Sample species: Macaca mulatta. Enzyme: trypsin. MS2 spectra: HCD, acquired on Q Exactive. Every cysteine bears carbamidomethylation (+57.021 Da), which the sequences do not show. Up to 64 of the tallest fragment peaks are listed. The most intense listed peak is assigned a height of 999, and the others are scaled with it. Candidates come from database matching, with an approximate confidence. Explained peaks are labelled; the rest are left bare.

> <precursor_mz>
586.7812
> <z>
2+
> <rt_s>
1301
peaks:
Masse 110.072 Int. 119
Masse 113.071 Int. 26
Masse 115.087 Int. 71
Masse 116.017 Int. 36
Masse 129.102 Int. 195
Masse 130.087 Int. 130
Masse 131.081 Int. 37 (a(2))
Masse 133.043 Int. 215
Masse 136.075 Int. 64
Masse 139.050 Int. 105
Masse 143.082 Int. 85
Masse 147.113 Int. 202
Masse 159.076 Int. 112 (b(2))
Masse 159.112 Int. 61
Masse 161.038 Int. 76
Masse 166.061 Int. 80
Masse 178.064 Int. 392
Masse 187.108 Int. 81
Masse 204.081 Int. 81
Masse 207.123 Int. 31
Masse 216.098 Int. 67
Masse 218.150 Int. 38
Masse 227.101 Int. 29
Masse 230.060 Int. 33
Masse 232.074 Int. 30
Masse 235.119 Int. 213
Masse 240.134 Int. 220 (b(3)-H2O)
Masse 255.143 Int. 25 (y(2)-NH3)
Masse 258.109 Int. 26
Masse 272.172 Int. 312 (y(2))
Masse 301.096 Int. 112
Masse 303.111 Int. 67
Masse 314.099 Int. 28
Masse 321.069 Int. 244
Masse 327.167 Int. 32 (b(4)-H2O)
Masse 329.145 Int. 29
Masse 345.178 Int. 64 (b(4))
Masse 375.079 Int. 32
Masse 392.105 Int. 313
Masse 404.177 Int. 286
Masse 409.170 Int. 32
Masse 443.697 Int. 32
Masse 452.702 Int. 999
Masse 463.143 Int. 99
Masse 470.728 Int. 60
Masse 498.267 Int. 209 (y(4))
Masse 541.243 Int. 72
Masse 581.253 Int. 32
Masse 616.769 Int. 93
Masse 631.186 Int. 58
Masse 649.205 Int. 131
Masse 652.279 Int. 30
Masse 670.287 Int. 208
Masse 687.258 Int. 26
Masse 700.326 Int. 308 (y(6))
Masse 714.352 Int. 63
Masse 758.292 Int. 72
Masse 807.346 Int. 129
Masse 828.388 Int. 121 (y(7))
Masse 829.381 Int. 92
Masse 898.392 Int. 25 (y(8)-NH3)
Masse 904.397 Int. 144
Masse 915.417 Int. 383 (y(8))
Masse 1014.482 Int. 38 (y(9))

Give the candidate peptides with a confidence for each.
* ASVSQDSPEPR [99%]